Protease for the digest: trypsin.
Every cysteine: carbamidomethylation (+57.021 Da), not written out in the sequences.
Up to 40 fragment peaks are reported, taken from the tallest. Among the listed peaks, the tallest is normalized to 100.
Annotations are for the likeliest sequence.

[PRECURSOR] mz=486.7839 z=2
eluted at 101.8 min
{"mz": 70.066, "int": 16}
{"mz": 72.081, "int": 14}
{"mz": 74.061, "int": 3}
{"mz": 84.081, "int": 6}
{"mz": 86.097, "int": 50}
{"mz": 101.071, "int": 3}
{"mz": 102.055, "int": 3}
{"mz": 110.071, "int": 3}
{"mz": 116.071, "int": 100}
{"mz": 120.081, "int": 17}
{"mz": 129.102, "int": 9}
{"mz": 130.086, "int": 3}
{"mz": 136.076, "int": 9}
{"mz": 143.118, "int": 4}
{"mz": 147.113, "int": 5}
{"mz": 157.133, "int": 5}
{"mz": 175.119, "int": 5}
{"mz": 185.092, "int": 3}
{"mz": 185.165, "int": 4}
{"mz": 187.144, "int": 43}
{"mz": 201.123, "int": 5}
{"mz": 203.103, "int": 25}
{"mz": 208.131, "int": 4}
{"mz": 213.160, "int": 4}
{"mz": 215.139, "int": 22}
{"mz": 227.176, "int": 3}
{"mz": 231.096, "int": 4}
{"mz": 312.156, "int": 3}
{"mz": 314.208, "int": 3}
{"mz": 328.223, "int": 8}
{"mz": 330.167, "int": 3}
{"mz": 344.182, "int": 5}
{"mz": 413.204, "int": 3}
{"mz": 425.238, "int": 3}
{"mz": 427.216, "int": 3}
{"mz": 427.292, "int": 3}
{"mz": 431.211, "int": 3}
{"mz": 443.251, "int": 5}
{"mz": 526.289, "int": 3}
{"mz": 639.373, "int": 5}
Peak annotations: 116.071 y1+, 203.103 y2+, 215.139 b2+, 328.223 b3+, 427.292 b4+, 185.092 y2-H2O+, 427.216 y4-H2O+, 639.373 b6-H2O+, 74.061 a1+, 187.144 a2+, 185.165 int. IV-CO, 201.123 int. VT, 213.160 int. IV, 227.176 int. II, 231.096 int. TE, 312.156 int. VTE-H2O, 314.208 int. IVT, 330.167 int. VTE, 344.182 int. TEL, 431.211 int. TELS, 443.251 int. IVTE, 70.066 imm P, 72.081 imm V, 86.097 imm L/I, 102.055 imm E
Candidate: TIIVTELSP (near certain)
Modifications: none | Chemical formula: C44H77N9O15 | Calculated mass: 971.5539 Da | Bond coverage: 5 of 8 | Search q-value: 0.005 | Source protein: Cell adhesion molecule CEACAM1 (CEACAM1, P13688) | Protein's organism: Homo sapiens | Termini: one end was not made by the enzyme